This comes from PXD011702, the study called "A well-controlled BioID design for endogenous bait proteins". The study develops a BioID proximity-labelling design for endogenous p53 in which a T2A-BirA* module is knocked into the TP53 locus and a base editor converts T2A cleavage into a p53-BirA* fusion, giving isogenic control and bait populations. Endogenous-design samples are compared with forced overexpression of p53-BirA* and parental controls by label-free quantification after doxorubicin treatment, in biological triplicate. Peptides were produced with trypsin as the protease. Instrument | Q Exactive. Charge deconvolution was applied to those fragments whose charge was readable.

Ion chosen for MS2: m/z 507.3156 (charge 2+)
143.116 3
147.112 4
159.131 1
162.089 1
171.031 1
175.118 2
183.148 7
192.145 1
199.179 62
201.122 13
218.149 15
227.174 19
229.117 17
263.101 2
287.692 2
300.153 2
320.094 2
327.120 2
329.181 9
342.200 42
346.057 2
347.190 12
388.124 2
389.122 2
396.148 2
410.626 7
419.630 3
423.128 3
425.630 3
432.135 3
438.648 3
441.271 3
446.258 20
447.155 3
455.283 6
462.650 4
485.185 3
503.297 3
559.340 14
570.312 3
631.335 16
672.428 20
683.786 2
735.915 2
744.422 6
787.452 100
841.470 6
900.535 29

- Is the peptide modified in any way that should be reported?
  Negative.

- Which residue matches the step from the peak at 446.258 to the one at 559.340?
  Difference 113.082, in line with leucine or isoleucine (L/I) (residue mass 113.084).

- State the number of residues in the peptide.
  Length: 9 residues.

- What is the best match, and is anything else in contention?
  LLDLLVEAK (99%)

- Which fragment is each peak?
  y1	147.112
y2	218.149
y3	347.190
y4	446.258
y5	559.340
y6	672.428
y7	787.452
y8	900.535
b2	227.174
b3	342.200
b4	455.283
y2-NH3	201.122
y3-H2O	329.181
a2	199.179
internal LD	229.117
internal VEA	300.153
internal DLLV	441.271

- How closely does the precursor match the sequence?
  Calculation gives m/z 507.3157, hence an error of -0.2 ppm.

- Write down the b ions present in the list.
  b2, b3 and b4.

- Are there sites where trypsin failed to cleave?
  No.

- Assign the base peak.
  m/z 787.452: y7, the last 7 residues (DLLVEAK), charge 1+.